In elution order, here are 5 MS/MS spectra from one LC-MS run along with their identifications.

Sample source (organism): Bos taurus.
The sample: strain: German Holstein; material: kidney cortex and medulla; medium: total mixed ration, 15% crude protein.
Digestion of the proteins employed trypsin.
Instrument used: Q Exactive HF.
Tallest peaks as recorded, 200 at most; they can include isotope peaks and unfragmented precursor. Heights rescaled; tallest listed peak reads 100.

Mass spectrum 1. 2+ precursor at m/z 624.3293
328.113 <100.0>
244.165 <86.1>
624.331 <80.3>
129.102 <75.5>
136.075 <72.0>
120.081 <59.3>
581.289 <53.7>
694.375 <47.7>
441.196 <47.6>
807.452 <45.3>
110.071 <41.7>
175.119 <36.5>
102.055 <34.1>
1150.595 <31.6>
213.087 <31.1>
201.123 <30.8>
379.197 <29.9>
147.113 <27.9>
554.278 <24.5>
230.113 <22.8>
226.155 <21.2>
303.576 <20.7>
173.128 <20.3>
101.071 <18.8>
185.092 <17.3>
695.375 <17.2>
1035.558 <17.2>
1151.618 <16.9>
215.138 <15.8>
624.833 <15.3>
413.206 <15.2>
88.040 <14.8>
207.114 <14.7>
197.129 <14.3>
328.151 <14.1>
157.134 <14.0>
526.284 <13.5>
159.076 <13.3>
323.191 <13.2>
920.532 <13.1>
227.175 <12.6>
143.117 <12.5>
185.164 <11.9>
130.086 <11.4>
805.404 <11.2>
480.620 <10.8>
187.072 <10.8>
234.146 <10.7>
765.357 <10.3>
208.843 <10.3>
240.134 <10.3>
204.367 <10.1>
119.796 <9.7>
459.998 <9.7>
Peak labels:
immonium D 88.040
y1-H2O+ 129.102
y1-NH3+ 130.086
immonium Y 136.075
y1+ 147.113
int IS-CO 173.128
a2+ 185.092
int IS 201.123
b2+ 213.087
y2-H2O+ 226.155
int LL 227.175
y2+ 244.165
b3+ 328.113
b4+ 441.196
a5+ 526.284
b5+ 554.278
y5+ 581.289
p++ 624.331
p++ 13C 624.833
y6+ 694.375
y6+ 13C 695.375
y7+ 807.452
y8+ 920.532
y9+ 1035.558
y10+ 1150.595
Match: PDDLLISSYPK, high, 99%
Modified residues: none
Precursor error: -0.4 ppm
Measured neutral mass: 1246.644 Da
Stretches of unproven order: S7-Y9

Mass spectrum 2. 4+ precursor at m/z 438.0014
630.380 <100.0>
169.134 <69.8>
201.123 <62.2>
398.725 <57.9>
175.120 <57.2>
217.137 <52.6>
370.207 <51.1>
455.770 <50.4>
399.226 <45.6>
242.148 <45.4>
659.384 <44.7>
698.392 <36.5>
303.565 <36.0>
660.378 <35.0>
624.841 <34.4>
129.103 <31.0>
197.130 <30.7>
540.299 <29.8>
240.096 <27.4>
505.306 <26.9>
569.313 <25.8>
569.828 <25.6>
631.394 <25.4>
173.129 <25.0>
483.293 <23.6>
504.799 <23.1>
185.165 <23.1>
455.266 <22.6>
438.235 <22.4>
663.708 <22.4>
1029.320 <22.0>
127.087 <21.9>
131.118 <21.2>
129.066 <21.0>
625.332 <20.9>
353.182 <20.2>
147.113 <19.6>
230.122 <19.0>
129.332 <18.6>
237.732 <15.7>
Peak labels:
y1+ 175.120
b2+ 242.148
b3-NH3+ 353.182
b3+ 370.207
y6++ 398.725
y6++ 13C 399.226
y7++ 455.266
y7++ 13C 455.770
b4+ 483.293
y8++ 504.799
y9++ 569.313
y10-NH3++ 624.841
y5+ 659.384
Match: IQQLQEVLHDLQKR with an M+1 precursor, high, 99%
Modified residues: none
Measured neutral mass: 1747.976 Da (M+1 peak)
Stretches of unproven order: I1-Q2, D10-K13

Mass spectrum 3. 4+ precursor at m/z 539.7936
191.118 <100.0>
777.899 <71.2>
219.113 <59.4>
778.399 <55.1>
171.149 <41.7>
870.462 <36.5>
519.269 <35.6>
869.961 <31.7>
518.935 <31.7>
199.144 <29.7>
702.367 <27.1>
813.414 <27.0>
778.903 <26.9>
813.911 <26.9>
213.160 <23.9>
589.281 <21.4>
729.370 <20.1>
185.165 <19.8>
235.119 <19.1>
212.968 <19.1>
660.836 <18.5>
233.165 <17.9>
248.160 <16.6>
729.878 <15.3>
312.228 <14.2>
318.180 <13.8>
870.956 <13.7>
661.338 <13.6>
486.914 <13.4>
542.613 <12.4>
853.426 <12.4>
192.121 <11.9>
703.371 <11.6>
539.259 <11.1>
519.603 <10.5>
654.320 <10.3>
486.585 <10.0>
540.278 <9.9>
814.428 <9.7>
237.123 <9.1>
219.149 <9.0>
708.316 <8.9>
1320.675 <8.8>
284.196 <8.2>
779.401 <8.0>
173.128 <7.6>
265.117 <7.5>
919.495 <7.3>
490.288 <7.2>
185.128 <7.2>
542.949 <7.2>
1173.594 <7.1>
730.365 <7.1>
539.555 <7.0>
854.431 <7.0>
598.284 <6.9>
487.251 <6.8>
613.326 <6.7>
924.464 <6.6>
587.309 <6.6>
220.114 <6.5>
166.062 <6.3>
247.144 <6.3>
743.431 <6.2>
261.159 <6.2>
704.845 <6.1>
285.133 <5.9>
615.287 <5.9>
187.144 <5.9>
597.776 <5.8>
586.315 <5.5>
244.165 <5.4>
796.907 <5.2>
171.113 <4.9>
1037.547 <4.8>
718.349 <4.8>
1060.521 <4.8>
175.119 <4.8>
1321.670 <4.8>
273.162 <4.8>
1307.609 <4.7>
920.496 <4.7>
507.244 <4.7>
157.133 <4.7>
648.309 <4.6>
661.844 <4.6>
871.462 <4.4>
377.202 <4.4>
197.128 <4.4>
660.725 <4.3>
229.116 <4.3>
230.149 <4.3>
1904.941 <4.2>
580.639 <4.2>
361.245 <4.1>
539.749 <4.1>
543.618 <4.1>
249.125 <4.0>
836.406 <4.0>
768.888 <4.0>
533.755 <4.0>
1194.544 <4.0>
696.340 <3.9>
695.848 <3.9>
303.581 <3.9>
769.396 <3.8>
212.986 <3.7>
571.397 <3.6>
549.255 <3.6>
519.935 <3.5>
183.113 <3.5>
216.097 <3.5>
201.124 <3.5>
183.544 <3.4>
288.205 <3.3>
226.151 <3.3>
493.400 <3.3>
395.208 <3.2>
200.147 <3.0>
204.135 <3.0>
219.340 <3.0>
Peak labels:
int LA-CO 157.133
int VV-CO 171.149
int LS-CO 173.128
int LS-H2O 183.113
int LA 185.128
int VL-CO 185.165
a2+ 191.118
a2+ 13C 192.121
int VV 199.144
int VV 13C 200.147
int LS 201.124
int VL 213.160
b2+ 219.113
int FV-CO 219.149
b2+ 13C 220.114
y2-H2O+ 230.149
int FL-CO 233.165
int PH 235.119
int FV 247.144
y2+ 248.160
int FL 261.159
int VLA 284.196
int HF 285.133
int VVL 312.228
b3+ 318.180
y3+ 361.245
y12+++ 486.585
y12+++ 13C 486.914
y12+++ 13C2 487.251
y4+ 490.288
y13+++ 518.935
y13+++ 13C 519.269
y13+++ 13C2 519.603
y13+++ 13C3 519.935
y14+++ 542.613
y14+++ 13C 542.949
y10++ 587.309
y16+++ 613.326
y11++ 660.836
y11++ 13C 661.338
y11++ 13C2 661.844
y6+ 702.367
y6+ 13C 703.371
y12++ 729.370
y12++ 13C 729.878
y13-H2O++ 768.888
y13-H2O++ 13C 769.396
y13++ 777.899
y13++ 13C 778.399
y13++ 13C2 778.903
y13++ 13C3 779.401
y14++ 813.414
y14++ 13C 813.911
y15++ 869.961
y15++ 13C 870.462
y15++ 13C2 870.956
y15++ 13C3 871.462
y16++ 919.495
y9+ 1060.521
y11+ 1320.675
y11+ 13C 1321.670
Match: AFVVLAPHFLSRDPDELTK with an M+1 precursor, high, 99%
Modified residues: none
Measured neutral mass: 2155.145 Da (M+1 peak)
Stretches of unproven order: A1-F2, S11-D13, P14-D15, T18-K19

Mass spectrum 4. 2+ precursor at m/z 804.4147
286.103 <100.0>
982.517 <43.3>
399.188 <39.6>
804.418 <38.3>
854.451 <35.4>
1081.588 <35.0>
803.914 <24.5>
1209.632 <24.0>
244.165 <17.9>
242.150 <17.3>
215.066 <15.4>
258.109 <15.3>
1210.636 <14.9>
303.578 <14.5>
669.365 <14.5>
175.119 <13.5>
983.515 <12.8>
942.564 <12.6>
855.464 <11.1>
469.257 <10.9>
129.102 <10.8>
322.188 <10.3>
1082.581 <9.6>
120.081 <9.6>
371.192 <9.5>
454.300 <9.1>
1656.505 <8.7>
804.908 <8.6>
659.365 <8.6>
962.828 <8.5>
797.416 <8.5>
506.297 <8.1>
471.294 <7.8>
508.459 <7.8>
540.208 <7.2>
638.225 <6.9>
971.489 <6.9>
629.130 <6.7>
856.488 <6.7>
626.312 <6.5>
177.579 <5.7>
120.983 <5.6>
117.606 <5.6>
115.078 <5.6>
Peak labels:
immonium F 120.081
y1+ 175.119
b2+ 215.066
int IQ 242.150
a3+ 258.109
b3+ 286.103
y2+ 322.188
a4+ 371.192
b4+ 399.188
y3+ 469.257
b6+ 626.312
y5+ 669.365
y6+ 797.416
y7+ 854.451
y8+ 982.517
y8+ 13C 983.515
y9+ 1081.588
y10+ 1209.632
y10+ 13C 1210.636
Match: (+27.99)-EGAIQVQGQSLFFR, fairly high, 90%
Modified residues: formylation on the N-terminus
Precursor error: +2.8 ppm
Measured neutral mass: 1606.815 Da
Stretches of unproven order: E1-G2, S10-L11

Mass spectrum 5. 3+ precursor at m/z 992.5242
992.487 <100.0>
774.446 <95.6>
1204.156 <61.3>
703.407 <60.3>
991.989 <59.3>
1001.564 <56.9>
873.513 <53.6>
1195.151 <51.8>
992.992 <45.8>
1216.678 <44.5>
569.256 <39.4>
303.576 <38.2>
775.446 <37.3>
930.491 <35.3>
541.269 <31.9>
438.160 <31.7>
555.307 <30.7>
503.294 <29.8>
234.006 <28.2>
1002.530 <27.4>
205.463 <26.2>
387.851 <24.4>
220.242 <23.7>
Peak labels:
b5-H2O+ 438.160
y4+ 503.294
b6+ 569.256
y6+ 703.407
y7+ 774.446
y7+ 13C 775.446
y8+ 873.513
y9+ 1001.564
y21-NH3++ 1195.151
Match: EDGPGIPTDIKLFDIFSQQVATVIQSR with an M+1 precursor, fairly high, 90%
Modified residues: none
Measured neutral mass: 2974.551 Da (M+1 peak)
Stretches of unproven order: E1-I6, P7-Q18, T22-V23, I24-R27